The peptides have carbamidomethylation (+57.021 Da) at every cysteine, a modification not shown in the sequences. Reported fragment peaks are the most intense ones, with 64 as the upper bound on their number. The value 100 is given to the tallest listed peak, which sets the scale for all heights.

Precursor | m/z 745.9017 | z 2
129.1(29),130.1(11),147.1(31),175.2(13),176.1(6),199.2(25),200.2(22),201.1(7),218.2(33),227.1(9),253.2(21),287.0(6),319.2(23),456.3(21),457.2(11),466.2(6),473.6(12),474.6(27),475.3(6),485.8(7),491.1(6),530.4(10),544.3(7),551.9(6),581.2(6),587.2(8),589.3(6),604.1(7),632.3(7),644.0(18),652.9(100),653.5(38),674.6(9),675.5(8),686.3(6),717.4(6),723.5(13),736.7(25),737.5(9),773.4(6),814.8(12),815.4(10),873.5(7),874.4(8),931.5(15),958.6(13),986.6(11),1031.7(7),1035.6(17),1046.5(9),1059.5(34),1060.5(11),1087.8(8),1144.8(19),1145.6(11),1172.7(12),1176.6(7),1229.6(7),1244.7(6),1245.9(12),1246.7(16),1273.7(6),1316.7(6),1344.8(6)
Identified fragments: 147.1: y1 +K; 218.2: y2 +A; 319.2: y3 +T; 1035.6: y10; 652.9: y12(2+) +IR; 456.3: b4; 773.4: b7 +PGY; 874.4: b8 +T; 931.5: b9 +G; 1059.5: b10 +Q; 530.4: b10(2+); 1172.7: b11 +L; 1273.7: b12 +T; 1344.8: b13 +A; 129.1: y1-H2O; 644.0: y12-H2O(2+); 1316.7: a13; 1060.5: b10 M+1
Peptide: ADIRPGYTGQLTAK
Match probability: 99%
Mods: none | Theoretical neutral mass: 1489.7889 Da | Precursor error: -0.0 ppm | Share of listed intensity explained: 43% | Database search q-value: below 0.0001 | Species: Mycolicibacterium smegmatis | Order not shown by the fragments: A1-D2, I3-R4, P5-Y7

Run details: Sample from Mycolicibacterium smegmatis. Digested with trypsin. MS/MS acquired on Orbitrap Fusion. Fragment m/z values are accurate only to about 0.5.